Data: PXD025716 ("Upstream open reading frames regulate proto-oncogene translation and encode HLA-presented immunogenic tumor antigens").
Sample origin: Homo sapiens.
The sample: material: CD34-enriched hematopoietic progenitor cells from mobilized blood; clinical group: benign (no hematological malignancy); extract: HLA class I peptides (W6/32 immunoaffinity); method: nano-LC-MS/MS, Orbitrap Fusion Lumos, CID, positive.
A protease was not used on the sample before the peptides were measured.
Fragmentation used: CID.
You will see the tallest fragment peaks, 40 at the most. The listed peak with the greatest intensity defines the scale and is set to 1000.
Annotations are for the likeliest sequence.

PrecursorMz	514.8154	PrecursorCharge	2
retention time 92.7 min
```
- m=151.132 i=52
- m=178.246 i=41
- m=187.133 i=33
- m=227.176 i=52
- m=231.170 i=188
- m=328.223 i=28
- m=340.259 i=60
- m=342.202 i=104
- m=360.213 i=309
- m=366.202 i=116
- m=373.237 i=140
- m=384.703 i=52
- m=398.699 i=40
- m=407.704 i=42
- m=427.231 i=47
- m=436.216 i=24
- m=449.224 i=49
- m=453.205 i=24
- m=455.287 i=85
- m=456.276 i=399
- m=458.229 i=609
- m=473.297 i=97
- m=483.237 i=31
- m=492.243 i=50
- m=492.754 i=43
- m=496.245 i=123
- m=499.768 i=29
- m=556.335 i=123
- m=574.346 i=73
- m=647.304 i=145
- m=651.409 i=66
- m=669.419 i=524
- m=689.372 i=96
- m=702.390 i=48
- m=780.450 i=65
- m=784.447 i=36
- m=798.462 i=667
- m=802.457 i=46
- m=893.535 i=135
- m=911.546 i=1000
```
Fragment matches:
- y2 +LV, 231.17
- y3 +E, 360.21
- y4 +I, 473.30
- y5 +T, 574.35
- y6 +D, 689.37
- y7 +L, 802.46
- b2 +IL, 227.18
- b3 +L, 340.26
- b4 +D, 455.29
- b5 +T, 556.34
- b6 +I, 669.42
- b7 +E, 798.46
- b8 +L, 911.55
- y3-18, 342.20
- y7-18, 784.45
- b6-18, 651.41
- b7-18, 780.45
- b8-18, 893.54
Best candidate: ILLDTIELV
Estimated confidence: 75%
Close rivals: IILDTLEIV (confidence 25%)